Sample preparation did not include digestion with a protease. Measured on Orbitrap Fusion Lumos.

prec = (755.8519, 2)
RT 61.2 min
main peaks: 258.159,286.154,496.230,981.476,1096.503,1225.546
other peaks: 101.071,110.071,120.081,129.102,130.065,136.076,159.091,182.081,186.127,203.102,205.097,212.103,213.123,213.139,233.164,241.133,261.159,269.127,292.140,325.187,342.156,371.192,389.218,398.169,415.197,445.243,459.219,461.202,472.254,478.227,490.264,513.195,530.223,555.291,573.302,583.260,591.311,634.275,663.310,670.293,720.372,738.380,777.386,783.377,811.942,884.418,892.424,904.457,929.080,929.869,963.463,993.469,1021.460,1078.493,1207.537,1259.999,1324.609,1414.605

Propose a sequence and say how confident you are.
WVEDPTLSSPGHW
Confidence: 99%

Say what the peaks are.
{"y9": 981.476, "y11": 1225.546, "a2": 258.159, "y4": 496.230, "y10": 1096.503, "b2": 286.154, "y6": 670.293, "y11-H2O": 1207.537, "y5": 583.260, "y12": 1324.609, "Imm-W": 159.091, "b4": 530.223, "y7": 783.377, "b3": 415.197, "y9-H2O": 963.463, "y8": 884.418, "y2": 342.156, "Imm-H": 110.071, "int PGH": 292.140, "y10-H2O": 1078.493, "y1": 205.097}